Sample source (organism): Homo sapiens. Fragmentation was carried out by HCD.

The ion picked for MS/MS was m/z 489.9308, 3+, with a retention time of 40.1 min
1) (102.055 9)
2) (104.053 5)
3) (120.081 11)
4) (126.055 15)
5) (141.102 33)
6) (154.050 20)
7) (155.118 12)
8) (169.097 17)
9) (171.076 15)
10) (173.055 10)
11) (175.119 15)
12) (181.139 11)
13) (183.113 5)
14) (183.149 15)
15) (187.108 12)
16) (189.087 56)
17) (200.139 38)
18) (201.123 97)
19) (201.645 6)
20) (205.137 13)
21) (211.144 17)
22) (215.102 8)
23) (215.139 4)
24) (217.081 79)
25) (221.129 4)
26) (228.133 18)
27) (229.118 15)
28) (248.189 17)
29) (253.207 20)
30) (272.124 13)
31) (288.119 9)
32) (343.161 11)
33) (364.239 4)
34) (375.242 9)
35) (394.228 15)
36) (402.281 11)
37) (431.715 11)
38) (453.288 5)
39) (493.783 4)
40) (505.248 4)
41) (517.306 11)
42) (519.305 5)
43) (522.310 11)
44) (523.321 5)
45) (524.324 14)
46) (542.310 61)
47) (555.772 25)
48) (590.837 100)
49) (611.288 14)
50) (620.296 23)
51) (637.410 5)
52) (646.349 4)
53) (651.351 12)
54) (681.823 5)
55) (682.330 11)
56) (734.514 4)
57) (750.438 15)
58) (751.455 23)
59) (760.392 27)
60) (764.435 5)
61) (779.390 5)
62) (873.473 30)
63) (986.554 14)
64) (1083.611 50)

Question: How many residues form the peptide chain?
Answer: 13 amino acid residues.

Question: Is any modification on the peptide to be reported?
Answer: No reportable modification.

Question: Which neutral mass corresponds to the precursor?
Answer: (m/z − 1.00728) × 3 = 1466.771 Da.

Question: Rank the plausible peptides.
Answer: SEAPPLINEDVKR (confident, 99%)

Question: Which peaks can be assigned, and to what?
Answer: {"E immonium": 102.055, "AP-CO internal": 141.102, "AP internal": 169.097, "y1": 175.119, "PL-CO internal": 183.149, "DV-CO internal": 187.108, "a2": 189.087, "IN-CO internal": 200.139, "y3^2": 201.645, "PL internal": 211.144, "DV internal": 215.102, "b2": 217.081, "IN internal": 228.133, "b3": 288.119, "y10^3": 394.228, "y3": 402.281, "y8^2": 493.783, "y4": 517.306, "y9^2": 542.310, "y10^2": 590.837, "y5": 646.349, "y6": 760.392, "y7": 873.473, "y8": 986.554, "y9": 1083.611}